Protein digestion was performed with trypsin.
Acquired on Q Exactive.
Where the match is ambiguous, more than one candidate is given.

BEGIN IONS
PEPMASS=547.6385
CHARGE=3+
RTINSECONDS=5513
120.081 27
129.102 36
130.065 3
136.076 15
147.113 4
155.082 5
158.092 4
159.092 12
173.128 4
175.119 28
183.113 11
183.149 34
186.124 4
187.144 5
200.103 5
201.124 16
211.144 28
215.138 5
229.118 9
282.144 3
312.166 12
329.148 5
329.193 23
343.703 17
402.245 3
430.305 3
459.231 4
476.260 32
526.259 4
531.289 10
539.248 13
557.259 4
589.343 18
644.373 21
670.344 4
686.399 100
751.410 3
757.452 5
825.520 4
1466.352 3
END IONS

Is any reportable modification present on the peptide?
No, none.

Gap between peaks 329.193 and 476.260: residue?
The gap equals 147.067 and corresponds to phenylalanine (F), which has a residue mass of 147.068.

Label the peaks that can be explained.
175.119 = y(1), 329.193 = y(3), 476.260 = y(4), 589.343 = y(5), 686.399 = y(6), 343.703 = y(6)++, 229.118 = b(2), 557.259 = b(5), 670.344 = b(6), 158.092 = y(1)-NH3, 312.166 = y(3)-NH3, 459.231 = y(4)-NH3, 282.144 = b(3)-H2O, 539.248 = b(5)-H2O, 201.124 = a(2), 155.082 = int(PG), 183.149 = int(LP-CO), 187.144 = int(TL-CO), 200.103 = int(AQ), 211.144 = int(LP), 215.138 = int(TL), 329.148 = int(AQE), 120.081 = immonium F

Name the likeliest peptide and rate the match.
1. EVAQELATLPLFPGR [0.99]

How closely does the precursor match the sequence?
The error is +0.2 ppm, given a calculated m/z of 547.6384.